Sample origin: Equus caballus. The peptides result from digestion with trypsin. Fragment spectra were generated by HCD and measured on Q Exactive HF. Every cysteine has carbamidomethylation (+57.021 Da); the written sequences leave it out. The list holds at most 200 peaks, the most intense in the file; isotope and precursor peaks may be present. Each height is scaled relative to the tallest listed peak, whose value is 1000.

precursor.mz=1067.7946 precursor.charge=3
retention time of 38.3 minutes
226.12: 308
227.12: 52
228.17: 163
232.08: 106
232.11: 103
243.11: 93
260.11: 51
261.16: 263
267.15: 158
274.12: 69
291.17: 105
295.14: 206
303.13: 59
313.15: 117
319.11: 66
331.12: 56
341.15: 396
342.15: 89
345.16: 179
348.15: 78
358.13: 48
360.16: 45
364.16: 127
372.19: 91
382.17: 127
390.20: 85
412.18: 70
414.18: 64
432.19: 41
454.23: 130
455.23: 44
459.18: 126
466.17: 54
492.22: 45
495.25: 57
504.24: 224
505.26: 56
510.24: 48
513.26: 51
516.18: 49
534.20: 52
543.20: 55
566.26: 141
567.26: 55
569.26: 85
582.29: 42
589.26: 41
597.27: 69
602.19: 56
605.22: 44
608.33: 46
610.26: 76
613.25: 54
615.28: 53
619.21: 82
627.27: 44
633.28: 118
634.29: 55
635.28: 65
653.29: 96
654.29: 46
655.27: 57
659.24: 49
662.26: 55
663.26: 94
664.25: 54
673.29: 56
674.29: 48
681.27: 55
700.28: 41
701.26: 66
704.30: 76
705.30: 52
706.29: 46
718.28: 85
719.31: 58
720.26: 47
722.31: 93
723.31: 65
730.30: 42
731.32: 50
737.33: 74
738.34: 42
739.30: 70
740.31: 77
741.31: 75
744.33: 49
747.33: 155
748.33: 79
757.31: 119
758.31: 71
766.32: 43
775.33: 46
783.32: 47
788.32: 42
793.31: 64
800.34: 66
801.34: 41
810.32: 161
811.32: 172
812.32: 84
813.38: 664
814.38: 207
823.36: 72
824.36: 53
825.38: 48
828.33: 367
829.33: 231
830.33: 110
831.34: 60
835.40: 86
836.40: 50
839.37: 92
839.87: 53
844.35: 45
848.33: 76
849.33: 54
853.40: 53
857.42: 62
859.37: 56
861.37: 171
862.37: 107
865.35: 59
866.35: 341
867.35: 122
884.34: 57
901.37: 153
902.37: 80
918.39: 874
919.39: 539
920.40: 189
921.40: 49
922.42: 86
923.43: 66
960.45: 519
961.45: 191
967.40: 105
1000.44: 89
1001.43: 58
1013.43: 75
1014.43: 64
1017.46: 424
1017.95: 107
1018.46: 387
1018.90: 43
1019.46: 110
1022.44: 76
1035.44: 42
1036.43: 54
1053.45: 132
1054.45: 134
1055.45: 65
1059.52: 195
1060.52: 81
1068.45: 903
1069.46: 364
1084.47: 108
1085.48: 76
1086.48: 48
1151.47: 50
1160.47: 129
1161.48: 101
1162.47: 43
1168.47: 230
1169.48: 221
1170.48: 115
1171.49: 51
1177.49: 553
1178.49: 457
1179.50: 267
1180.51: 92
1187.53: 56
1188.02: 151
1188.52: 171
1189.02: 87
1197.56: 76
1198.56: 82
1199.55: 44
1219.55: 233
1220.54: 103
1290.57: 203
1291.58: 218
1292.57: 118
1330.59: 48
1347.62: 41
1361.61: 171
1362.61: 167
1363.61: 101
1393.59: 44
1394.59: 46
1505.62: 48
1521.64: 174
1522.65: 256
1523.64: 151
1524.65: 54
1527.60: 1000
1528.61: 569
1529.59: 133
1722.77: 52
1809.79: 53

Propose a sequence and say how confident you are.
FFSQSCAPGADPQSSLCALCVGNNENENK
Match confidence: secure, 99%

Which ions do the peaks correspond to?
internal APG = 226.12, internal APG iso1 = 227.12, y2+ = 261.16, a2+ = 267.15, b2+ = 295.14, internal SQS = 303.13, internal PQS = 313.15, internal SCA = 319.11, internal DPQ = 341.15, internal DPQ iso1 = 342.15, internal LCA = 345.16, internal NNE = 358.13, b3-H2O+ = 364.16, y3-H2O+ = 372.19, b3+ = 382.17, y3+ = 390.20, internal ADPQ = 412.18, internal SLCA = 432.19, y4+ = 504.24, b4+ = 510.24, internal PQSSL = 513.26, internal PGADPQ = 566.26, internal PGADPQ iso1 = 567.26, b5+ = 597.27, y5-H2O+ = 615.28, y5+ = 633.28, y5+ iso1 = 634.29, internal PQSSLC = 673.29, internal PQSSLC iso1 = 674.29, y6-NH3+ = 730.30, y6+ = 747.33, y6+ iso1 = 748.33, a7+ = 800.34, a7+ iso1 = 801.34, b7-H2O+ = 810.32, b7+ = 828.33, b7+ iso1 = 829.33, b7+ iso2 = 830.33, b7+ iso3 = 831.34, y7-NH3+ = 844.35, y7+ = 861.37, y7+ iso1 = 862.37, y8-NH3+ = 901.37, y8-NH3+ iso1 = 902.37, y8+ = 918.39, y8+ iso1 = 919.39, y8+ iso2 = 920.40, y8+ iso3 = 921.40, y9-NH3+ = 1000.44, y9+ = 1017.46, y9+ iso1 = 1018.46, y9+ iso2 = 1019.46, b10-H2O+ = 1035.44, b10+ = 1053.45, b10+ iso1 = 1054.45, b10+ iso2 = 1055.45, y10-NH3+ = 1160.47, y10-NH3+ iso1 = 1161.48, y10-NH3+ iso2 = 1162.47, b11+ = 1168.47, b11+ iso1 = 1169.48, b11+ iso2 = 1170.48, b11+ iso3 = 1171.49, y10+ = 1177.49, y10+ iso1 = 1178.49, y10+ iso2 = 1179.50, y10+ iso3 = 1180.51, y22++ = 1187.53, y22++ iso1 = 1188.02, y22++ iso2 = 1188.52, y22++ iso3 = 1189.02, y11+ = 1290.57, y11+ iso1 = 1291.58, y11+ iso2 = 1292.57, y12+ = 1361.61, y12+ iso1 = 1362.61, y12+ iso2 = 1363.61, b13+ = 1393.59, b13+ iso1 = 1394.59, y13+ = 1521.64, y13+ iso1 = 1522.65, y13+ iso2 = 1523.64, y13+ iso3 = 1524.65

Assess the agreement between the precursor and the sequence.
+0.7 ppm, based on a calculated m/z of 1067.7939.

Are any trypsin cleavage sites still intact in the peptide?
No missed cleavages.

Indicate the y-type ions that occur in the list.
y2, y3, y4, y5, y6, y7, y8, y9, y10, y11, y12, y13 and y22.

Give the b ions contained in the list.
b2, b3, b4, b5, b7, b10, b11 and b13.